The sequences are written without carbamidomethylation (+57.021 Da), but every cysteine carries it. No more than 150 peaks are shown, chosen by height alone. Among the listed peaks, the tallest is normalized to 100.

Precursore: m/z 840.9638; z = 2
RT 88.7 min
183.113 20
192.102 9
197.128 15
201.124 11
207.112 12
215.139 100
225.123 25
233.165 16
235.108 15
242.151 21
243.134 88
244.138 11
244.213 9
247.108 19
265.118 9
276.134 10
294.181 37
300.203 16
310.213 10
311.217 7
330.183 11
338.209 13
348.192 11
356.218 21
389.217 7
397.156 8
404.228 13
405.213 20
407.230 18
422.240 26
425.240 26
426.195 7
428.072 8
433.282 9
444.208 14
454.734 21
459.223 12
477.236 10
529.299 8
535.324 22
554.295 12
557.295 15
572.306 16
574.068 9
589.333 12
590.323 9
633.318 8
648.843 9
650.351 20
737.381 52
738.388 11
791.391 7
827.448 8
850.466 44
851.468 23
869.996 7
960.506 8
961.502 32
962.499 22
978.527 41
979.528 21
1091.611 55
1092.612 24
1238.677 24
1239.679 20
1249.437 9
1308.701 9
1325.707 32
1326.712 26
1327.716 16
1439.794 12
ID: ELLSFLQLSDIQFK
Probability: 99%
Could also be: none close
Formula: C79H125N17O23; Theoretical neutral mass: 1679.9134 Da; Precursor mass error: -0.2 ppm; Explained intensity: 76%; Bonds covered: 11 of 13; Protein: AP-1 complex subunit gamma (EHI_196890, C4LVA7); Protein positions: 381-394; Taxon: Entamoeba histolytica; Precursor neutral mass: 1679.913 Da; Stretches of unproven order: E1-L2, F13-K14
Labelled peaks:
y2: 294.181
y3: 422.240
y4: 535.324
y5: 650.351
y6: 737.381
y7: 850.466
y8: 978.527
y9: 1091.611
y10: 1238.677
y11: 1325.707
b2: 243.134
b3: 356.218
b5: 590.323
y3-H2O: 404.228
y3-NH3: 405.213
y5-NH3: 633.318
y8-H2O: 960.506
y8-NH3: 961.502
b2-H2O: 225.123
b3-H2O: 338.209
b4-H2O: 425.240
b5-H2O: 572.306
a2: 215.139
internal LS-H2O: 183.113
internal LS: 201.124
internal SF-CO: 207.112
internal SF: 235.108
internal LQ: 242.151
internal QF: 276.134
internal LSF-H2O: 330.183
internal LSF: 348.192
internal FLQ: 389.217
internal QLSD: 444.208
b2 isotope: 244.138
y6 isotope: 738.388
y7 isotope: 851.468
y8-NH3 isotope: 962.499
y8 isotope: 979.528
y9 isotope: 1092.612
y10 isotope: 1239.679
y11 isotope: 1326.712
y11 2nd isotope: 1327.716

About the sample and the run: Taxon: Entamoeba histolytica HM-1:IMSS. Experimental condition: strain: HM-1:IMSS; material: trophozoites; genotype: empty vector (pEhEx-HA mock); treatment: DSP crosslinking; medium: BIS medium; extract: anti-HA co-immunoprecipitation eluate. The peptides come from proteins digested with trypsin. MS/MS acquired on Orbitrap Fusion Lumos.